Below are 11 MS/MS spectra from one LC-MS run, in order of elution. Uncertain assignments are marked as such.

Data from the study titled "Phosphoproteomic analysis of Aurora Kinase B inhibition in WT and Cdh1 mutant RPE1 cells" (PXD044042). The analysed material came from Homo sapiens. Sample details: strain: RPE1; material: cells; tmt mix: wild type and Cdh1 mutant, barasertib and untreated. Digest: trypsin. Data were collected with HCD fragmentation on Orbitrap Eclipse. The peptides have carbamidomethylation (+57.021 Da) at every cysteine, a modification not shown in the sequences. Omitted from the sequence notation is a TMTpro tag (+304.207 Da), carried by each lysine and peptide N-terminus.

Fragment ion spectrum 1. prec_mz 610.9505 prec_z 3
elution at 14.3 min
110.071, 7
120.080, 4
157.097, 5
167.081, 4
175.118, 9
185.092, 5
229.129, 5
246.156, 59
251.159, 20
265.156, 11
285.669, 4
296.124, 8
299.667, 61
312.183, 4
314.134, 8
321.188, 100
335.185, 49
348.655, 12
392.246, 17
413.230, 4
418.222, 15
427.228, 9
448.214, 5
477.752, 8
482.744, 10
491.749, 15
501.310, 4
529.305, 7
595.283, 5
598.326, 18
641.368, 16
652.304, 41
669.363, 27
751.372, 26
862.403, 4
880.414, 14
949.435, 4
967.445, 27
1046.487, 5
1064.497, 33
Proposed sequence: SHS[Phospho]APSEVGFSDAR (very high, 99%)
Calculated mass: 1829.8270 Da
Protein's organism: Homo sapiens
Residues the ladder does not order: S11-D12
Explained peaks:
y1	175.118
y2	246.156
y4	448.214
y5	595.283
y6	652.304
y7	751.372
y8	880.414
y9	967.445
y10	1064.497
b1	392.246
b2	529.305
b2(2+)	265.156
b3(2+)	348.655
y2-NH3	229.129
y8-H2O	862.403
y9-H2O	949.435
y10-H2O	1046.487
b3-H3PO4	598.326
b3-H3PO4(2+)	299.667
b4-H3PO4	669.363
b4-H3PO4(2+)	335.185
b6-H3PO4(2+)	427.228
b7-H3PO4(2+)	491.749
a2	501.310
int VG	157.097
int PS-H2O	167.081
int PS	185.092
int PSE-H2O	296.124
int PSE	314.134
immonium H	110.071
immonium F	120.080

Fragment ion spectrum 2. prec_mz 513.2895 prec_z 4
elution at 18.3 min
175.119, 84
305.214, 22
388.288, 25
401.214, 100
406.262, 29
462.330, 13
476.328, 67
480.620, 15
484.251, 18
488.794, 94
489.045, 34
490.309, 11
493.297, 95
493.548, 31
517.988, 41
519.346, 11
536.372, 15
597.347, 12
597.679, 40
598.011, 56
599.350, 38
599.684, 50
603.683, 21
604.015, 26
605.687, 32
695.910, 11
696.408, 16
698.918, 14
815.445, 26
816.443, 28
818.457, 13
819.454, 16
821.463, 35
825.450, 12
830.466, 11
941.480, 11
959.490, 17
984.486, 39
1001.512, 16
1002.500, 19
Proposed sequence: TLKPTYRT[Phospho]PER (high, 95%)
Calculated mass: 2049.1269 Da
Residues the ladder does not order: P4-R7, P9-E10
Explained peaks:
y1	175.119
y3	401.214
b1	406.262
b2	519.346
b3(2+)	476.328
b7(3+)	490.309
y4-H3PO4	484.251
y8-H3PO4	1001.512
prec-H3PO4(4+)	488.794
tag ion	305.214
prec-H3PO4(4+) isotope	489.045

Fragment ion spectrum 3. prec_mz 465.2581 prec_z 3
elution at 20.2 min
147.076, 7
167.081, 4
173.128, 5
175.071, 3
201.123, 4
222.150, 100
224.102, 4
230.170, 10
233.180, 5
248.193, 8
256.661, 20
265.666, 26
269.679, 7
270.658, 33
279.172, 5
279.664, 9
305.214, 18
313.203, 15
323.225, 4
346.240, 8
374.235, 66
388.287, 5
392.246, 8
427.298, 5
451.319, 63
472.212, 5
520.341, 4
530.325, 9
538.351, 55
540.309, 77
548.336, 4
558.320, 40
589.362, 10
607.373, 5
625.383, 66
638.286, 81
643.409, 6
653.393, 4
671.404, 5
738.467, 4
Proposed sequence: S[Phospho]PSLSSK (very high, 99%)
Calculated mass: 1392.7511 Da
Residues the ladder does not order: P2-S3
Explained peaks:
y1	451.319
y2	538.351
y2(2+)	269.679
y3	625.383
y4	738.467
b1	472.212
y2-H2O	520.341
y3-H2O	607.373
b3-H3PO4	558.320
b3-H2O	638.286
b4-H3PO4	671.404
int SS-CO	147.076
int SL-CO	173.128
int SS	175.071
int SL	201.123
tag ion	305.214

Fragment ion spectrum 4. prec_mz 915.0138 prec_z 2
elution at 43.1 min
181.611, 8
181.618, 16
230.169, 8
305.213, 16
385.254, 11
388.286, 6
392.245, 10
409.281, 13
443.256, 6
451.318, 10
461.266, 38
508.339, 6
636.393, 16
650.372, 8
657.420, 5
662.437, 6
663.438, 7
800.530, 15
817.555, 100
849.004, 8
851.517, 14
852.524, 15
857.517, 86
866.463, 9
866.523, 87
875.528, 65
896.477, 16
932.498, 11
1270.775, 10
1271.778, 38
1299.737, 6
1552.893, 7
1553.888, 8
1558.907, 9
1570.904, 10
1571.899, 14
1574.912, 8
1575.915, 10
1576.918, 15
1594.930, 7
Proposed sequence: SS[Phospho]PQLDPLRK (high, 90%)
Calculated mass: 1828.0105 Da
Protein's organism: Homo sapiens
Residues the ladder does not order: P3-D6, P7-R9
Explained peaks:
y1	451.318
y4	817.555
y8	1270.775
b1	392.245
y4-NH3	800.530
b2-H3PO4	461.266
tag ion	305.213

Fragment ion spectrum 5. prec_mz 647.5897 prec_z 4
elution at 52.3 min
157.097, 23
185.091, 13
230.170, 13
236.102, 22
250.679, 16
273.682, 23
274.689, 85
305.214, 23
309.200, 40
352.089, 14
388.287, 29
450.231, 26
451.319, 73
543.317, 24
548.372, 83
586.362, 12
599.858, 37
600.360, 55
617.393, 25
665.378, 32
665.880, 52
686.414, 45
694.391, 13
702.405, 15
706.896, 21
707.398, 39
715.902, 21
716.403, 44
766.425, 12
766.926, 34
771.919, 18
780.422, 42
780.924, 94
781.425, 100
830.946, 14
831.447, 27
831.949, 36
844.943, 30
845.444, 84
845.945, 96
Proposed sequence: SERPPTILMTEEPSS[Phospho]PK (very high, 98%)
Calculated mass: 2586.3262 Da
Protein's organism: Homo sapiens
Residues the ladder does not order: S1-I7, P13-S15
Explained peaks:
y1	451.319
y2	548.372
y2(2+)	274.689
y5(2+)	450.231
b7(2+)	543.317
b8(2+)	599.858
b9(2+)	665.378
b10(2+)	715.902
b11(2+)	780.422
b12(2+)	844.943
y3-H3PO4	617.393
y3-H3PO4(2+)	309.200
b10-H2O(2+)	706.896
int PSS[Phospho]	352.089
tag ion	305.214
b9(2+) isotope	665.880

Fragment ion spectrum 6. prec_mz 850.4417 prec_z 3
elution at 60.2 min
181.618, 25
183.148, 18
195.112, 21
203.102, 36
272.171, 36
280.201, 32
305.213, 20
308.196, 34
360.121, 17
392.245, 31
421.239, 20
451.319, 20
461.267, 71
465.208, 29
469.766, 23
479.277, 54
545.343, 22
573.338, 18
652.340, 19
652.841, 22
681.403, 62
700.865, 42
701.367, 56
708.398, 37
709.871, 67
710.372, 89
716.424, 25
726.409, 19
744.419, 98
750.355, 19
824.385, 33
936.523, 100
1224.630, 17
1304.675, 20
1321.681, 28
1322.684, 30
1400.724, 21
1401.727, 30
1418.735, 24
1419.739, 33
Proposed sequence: SSPPAPPLPPGSGS[Phospho]PGTPQALPR (moderate, 70%); alternatively SSPPAPPLPPGS[Phospho]GSPGTPQALPR (very low, 10%); alternatively SS[Phospho]PPAPPLPPGSGSPGTPQALPR (very low, 10%)
The site of the modification is ambiguous.
Protein's organism: Homo sapiens
Explained peaks (top candidate):
y2	272.171
y6	681.403
y9	936.523
b1	392.245
b2	479.277
b5	744.419
y14-H3PO4(2+)	652.340
y15-H3PO4	1400.724
y15-H3PO4(2+)	700.865
b2-H2O	461.267
b5-H2O	726.409
a5	716.424
int PPL	308.196
int PPAPPL	573.338
tag ion	305.213
y14-H3PO4(2+) isotope	652.841
y15-H3PO4(2+) isotope	701.367
y15-H3PO4 isotope	1401.727

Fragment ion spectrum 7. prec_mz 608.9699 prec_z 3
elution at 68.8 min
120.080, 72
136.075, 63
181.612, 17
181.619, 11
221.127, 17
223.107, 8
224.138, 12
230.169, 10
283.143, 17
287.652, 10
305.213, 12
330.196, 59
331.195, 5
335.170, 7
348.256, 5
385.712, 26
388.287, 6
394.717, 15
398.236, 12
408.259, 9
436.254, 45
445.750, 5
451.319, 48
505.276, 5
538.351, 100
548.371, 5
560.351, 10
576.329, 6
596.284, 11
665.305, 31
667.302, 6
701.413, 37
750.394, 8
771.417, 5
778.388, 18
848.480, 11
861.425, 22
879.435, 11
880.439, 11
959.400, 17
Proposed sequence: MCS[Phospho]LTFYSK (very high, 99%)
Calculated mass: 1823.8848 Da
Protein's organism: Homo sapiens
Residues the ladder does not order: S3-T5
Explained peaks:
y1	451.319
y2	538.351
y3	701.413
y4	848.480
b1	436.254
b2	596.284
b3-H3PO4	665.305
b4-H3PO4	778.388
b5-H3PO4	879.435
b5-H2O	959.400
a1	408.259
immonium F	120.080
immonium Y	136.075
tag ion	305.213
b5-H3PO4 isotope	880.439

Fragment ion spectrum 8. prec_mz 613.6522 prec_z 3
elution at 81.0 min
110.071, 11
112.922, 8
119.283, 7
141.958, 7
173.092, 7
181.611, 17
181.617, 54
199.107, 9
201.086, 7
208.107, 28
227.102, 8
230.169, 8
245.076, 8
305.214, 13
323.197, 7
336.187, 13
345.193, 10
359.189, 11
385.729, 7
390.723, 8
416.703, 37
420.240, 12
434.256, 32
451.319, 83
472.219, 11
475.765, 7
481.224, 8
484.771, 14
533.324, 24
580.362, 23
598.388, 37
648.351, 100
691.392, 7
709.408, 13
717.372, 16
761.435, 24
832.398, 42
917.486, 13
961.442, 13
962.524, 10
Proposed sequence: DIDISS[Phospho]PEFK (moderate, 80%); alternatively DIDIS[Phospho]SPEFK (very low, 20%)
The site of the modification is ambiguous.
Protein's organism: Homo sapiens
Explained peaks (top candidate):
y1	451.319
y2	598.388
b1	420.240
b2	533.324
b3	648.351
b4	761.435
b6-H3PO4	917.486
tag ion	305.214

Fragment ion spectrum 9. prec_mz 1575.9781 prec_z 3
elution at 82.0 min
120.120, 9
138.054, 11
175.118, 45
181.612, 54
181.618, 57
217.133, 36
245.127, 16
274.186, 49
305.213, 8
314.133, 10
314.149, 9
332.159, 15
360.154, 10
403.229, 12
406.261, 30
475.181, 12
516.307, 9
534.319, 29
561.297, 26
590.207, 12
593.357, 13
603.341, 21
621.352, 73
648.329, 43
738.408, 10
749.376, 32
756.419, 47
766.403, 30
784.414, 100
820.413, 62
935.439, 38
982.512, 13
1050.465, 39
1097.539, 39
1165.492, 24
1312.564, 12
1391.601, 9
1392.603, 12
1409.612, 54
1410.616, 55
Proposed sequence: TQSYPTDWS[Phospho]DDESNNPFSSTDANGDSNPFDDDATSGTEVR (very low, 35%); alternatively TQSYPTDWSDDESNNPFSSTDANGDS[Phospho]NPFDDDATSGTEVR (very low, 15%); alternatively TQSYPTDWSDDES[Phospho]NNPFSSTDANGDSNPFDDDATSGTEVR (very low, 10%); alternatively TQSYPTDWSDDESNNPFS[Phospho]STDANGDSNPFDDDATSGTEVR (very low, 10%)
The site of the modification is ambiguous.
Explained peaks (top candidate):
y1	175.118
y2	274.186
y3	403.229
y5	561.297
y6	648.329
y7	749.376
y8	820.413
y9	935.439
y10	1050.465
y11	1165.492
y12	1312.564
y13	1409.612
b1	406.261
b2	534.319
b3	621.352
b4	784.414
b6	982.512
b7	1097.539
y13-H2O	1391.601
b2-H2O	516.307
b3-H2O	603.341
b4-H2O	766.403
a3	593.357
a4	756.419
int PF-CO	217.133
int PF	245.127
int PTD	314.133
int PFS-H2O	314.149
int PFS	332.159
int PFD	360.154
int PFDD	475.181
int PFDDD	590.207
tag ion	305.213
y13-H2O isotope	1392.603
y13 isotope	1410.616

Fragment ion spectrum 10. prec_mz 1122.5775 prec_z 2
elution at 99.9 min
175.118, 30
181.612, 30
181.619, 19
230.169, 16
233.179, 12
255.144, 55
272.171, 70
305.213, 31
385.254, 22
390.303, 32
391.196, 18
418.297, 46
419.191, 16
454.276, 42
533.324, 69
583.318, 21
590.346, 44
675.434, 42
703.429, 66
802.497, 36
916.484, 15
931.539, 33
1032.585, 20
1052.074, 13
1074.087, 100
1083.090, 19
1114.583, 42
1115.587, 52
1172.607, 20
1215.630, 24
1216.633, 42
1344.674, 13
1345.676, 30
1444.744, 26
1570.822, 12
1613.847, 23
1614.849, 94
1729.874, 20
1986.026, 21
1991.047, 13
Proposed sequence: LDGLVETPTGYIES[Phospho]LPR (very high, 99%)
Calculated mass: 2243.1411 Da
Protein's organism: Homo sapiens
Residues the ladder does not order: P8-S14
Explained peaks:
y1	175.118
y2	272.171
y3	385.254
b1	418.297
b2	533.324
b3	590.346
b4	703.429
b5	802.497
b6	931.539
b7	1032.585
y2-NH3	255.144
y4-H3PO4	454.276
y5-H3PO4	583.318
y8-H3PO4	916.484
y10-H3PO4	1114.583
y11-H3PO4	1215.630
y12-H3PO4	1344.674
y15-H3PO4	1613.847
a1	390.303
a4	675.434
int PTGY	419.191
tag ion	305.213
y10-H3PO4 isotope	1115.587

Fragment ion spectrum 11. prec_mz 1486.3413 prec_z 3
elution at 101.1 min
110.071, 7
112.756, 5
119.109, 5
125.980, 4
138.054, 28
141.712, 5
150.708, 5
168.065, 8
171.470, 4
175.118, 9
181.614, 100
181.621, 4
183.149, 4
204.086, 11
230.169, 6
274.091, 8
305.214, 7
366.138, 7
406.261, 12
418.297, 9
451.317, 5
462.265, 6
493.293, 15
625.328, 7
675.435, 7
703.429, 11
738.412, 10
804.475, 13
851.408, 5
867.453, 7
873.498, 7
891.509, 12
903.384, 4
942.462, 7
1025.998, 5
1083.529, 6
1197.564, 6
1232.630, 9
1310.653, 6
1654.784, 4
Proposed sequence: TSPLTSPTNCSHGGLS[Phospho]PSMLDYDTENLNSEEIYSSLR (moderate, 80%)
Explained peaks:
y1	175.118
y4	462.265
y5	625.328
y6	738.412
y7	867.453
y9	1083.529
y10	1197.564
y11	1310.653
y14	1654.784
b1	406.261
b2	493.293
b4	703.429
b5	804.475
b6	891.509
b14(2+)	851.408
b6-H2O	873.498
b16-H3PO4(2+)	942.462
a4	675.435
immonium H	110.071
tag ion	305.214